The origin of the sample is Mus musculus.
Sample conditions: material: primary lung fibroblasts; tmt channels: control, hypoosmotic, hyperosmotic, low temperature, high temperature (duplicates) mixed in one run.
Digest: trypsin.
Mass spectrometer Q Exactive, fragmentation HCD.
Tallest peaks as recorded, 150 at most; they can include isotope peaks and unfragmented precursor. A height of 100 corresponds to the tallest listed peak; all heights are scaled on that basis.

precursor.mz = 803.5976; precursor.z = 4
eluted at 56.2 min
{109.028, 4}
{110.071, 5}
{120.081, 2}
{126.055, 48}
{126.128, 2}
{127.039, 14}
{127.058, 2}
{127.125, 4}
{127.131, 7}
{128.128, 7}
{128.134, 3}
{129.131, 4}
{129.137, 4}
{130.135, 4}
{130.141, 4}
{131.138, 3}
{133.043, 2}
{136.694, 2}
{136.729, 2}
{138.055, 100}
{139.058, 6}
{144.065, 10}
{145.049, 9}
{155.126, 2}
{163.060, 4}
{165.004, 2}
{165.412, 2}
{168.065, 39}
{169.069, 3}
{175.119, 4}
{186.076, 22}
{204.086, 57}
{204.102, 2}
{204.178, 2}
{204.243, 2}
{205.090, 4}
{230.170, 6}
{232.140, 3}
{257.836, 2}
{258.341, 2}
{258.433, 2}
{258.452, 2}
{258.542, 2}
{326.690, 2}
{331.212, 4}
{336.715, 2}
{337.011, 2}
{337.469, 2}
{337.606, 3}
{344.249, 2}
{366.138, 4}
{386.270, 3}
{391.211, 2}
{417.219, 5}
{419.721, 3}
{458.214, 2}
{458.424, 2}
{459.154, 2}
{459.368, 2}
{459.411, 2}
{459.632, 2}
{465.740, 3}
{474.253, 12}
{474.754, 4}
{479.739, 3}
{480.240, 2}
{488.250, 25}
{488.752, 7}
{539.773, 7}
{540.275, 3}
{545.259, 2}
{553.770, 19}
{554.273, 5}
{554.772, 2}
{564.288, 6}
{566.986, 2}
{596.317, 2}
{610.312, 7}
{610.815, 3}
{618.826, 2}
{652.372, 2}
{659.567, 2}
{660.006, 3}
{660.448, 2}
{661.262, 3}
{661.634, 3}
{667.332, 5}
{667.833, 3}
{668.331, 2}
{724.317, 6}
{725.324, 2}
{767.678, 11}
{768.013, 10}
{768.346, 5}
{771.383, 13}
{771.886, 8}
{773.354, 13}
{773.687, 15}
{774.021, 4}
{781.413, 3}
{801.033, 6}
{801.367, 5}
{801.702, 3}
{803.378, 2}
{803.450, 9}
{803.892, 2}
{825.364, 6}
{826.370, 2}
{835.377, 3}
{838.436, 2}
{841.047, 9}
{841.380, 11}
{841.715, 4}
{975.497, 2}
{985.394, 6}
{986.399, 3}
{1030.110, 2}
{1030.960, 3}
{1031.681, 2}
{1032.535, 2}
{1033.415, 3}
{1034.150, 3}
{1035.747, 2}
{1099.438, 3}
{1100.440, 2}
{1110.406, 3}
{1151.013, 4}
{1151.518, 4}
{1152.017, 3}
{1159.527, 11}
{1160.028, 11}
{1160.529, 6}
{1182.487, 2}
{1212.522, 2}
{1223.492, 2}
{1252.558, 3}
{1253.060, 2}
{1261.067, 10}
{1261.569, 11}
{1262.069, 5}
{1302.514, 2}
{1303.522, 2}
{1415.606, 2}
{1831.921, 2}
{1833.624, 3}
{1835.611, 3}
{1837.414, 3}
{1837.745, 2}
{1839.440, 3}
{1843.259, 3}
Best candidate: [TMT6plex]-RHEEGHMLN[Glycan:HexNAc2Hex3]C[Carbamidomethyl]TC[Carbamidomethyl]FGQGR via the M+1 peak
How sure: 90%
Modified residues: a TMT 6/10/11-plex tag on the N-terminus, an N-glycan of composition HexNAc2Hex3 on N9, carbamidomethylation on C10 and carbamidomethylation on C12; Share of listed intensity explained: 63%; Cleavages seen: 14 of 16; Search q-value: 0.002; Precursor neutral mass: 3210.361 Da (M+1 peak); Order not shown by the fragments: H2-E3, G14-Q15
Interpreted peaks:
m/z 110.071: imm H
m/z 120.081: imm F
m/z 126.128: tag reporter
m/z 127.125: tag reporter
m/z 127.131: tag reporter
m/z 128.128: tag reporter
m/z 128.134: tag reporter
m/z 129.131: tag reporter
m/z 129.137: tag reporter
m/z 130.135: tag reporter
m/z 130.141: tag reporter
m/z 131.138: tag reporter
m/z 133.043: imm C(cam)
m/z 138.055: ox HexNAc fragment
m/z 139.058: ox HexNAc fragment 13C
m/z 144.065: ox HexNAc fragment
m/z 168.065: ox HexNAc-2H2O
m/z 169.069: ox HexNAc-2H2O 13C
m/z 175.119: y(1)
m/z 186.076: ox HexNAc-H2O
m/z 204.086: ox HexNAc
m/z 230.170: intact tag
m/z 232.140: y(2)
m/z 326.690: b(3)^2
m/z 366.138: ox HexHexNAc
m/z 386.270: b(1)
m/z 391.211: b(4)^2
m/z 417.219: y(4)
m/z 419.721: b(5)^2
m/z 479.739: b(6)-NH3^2
m/z 480.240: b(6)-NH3^2 13C
m/z 488.250: b(6)^2
m/z 488.752: b(6)^2 13C
m/z 545.259: b(7)-NH3^2
m/z 553.770: b(7)^2
m/z 554.273: b(7)^2 13C
m/z 554.772: b(7)^2 13C2
m/z 564.288: y(5)
m/z 610.312: b(8)^2
m/z 610.815: b(8)^2 13C
m/z 652.372: b(3)
m/z 667.332: b(9)^2
m/z 667.833: b(9)^2 13C
m/z 668.331: b(9)^2 13C2
m/z 724.317: y(6)
m/z 725.324: y(6) 13C
m/z 773.354: Y0^3
m/z 773.687: Y0^3 13C
m/z 774.021: Y0^3 13C2
m/z 781.413: b(4)
m/z 825.364: y(7)
m/z 826.370: y(7) 13C
m/z 838.436: b(5)
m/z 841.047: Y1^3
m/z 841.380: Y1^3 13C
m/z 841.715: Y1^3 13C2
m/z 975.497: b(6)
m/z 985.394: y(8)
m/z 986.399: y(8) 13C
m/z 1099.438: y(9)
m/z 1100.440: y(9) 13C
m/z 1159.527: Y0^2
m/z 1160.028: Y0^2 13C
m/z 1160.529: Y0^2 13C2
m/z 1212.522: y(10)
m/z 1261.067: Y1^2
m/z 1261.569: Y1^2 13C
m/z 1262.069: Y1^2 13C2